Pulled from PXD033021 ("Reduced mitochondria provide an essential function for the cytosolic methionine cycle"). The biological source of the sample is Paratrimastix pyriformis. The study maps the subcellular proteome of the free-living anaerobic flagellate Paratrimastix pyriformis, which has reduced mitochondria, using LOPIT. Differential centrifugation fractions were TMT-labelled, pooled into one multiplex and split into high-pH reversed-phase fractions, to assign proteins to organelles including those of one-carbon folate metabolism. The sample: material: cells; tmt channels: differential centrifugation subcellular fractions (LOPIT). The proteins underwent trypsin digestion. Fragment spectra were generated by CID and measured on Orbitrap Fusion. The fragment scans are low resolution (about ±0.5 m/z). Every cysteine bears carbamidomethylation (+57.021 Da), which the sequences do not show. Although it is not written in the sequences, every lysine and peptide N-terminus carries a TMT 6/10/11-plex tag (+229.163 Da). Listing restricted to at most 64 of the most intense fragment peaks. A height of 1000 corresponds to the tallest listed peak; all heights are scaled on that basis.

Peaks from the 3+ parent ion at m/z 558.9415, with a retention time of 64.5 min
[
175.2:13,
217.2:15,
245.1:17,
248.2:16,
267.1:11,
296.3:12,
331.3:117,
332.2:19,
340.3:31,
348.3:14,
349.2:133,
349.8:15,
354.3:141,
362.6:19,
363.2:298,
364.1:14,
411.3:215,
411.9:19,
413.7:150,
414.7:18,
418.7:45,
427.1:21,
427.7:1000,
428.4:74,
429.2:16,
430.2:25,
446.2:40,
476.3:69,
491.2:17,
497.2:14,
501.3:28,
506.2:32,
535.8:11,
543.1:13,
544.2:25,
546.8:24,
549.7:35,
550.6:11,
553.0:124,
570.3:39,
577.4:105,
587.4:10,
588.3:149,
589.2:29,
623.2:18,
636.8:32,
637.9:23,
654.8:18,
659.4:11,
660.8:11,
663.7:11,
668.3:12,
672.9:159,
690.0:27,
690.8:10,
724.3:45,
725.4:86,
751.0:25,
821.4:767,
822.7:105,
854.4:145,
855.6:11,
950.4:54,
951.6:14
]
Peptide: AEASHEPFMDGVR
Confidence in the match: 99%
PTMs: only the fixed ones
Formula: C69[13C]4H112N19[15N]O23S
Calculated mass: 1673.8034 Da
Explained intensity: 68%
Bonds covered: 10 of 12
Protein match: Maltase (PAPYR_2976, A0ABQ8UVG1)
Location: 350-362
Fragment annotation:
331.3: y3
411.3: y7++
418.7: b6-H2O++
427.7: b6++
430.2: b2
446.2: y4
501.3: b3
544.2: y9++
549.7: b8++
553.0: precursor-H2O+++
570.3: b4-H2O
577.4: y5
588.3: b4
589.2: b4 isotope
672.9: b10++
724.3: y6
725.4: b5
751.0: b12++
821.4: y7
854.4: b6
855.6: b6 isotope
950.4: y8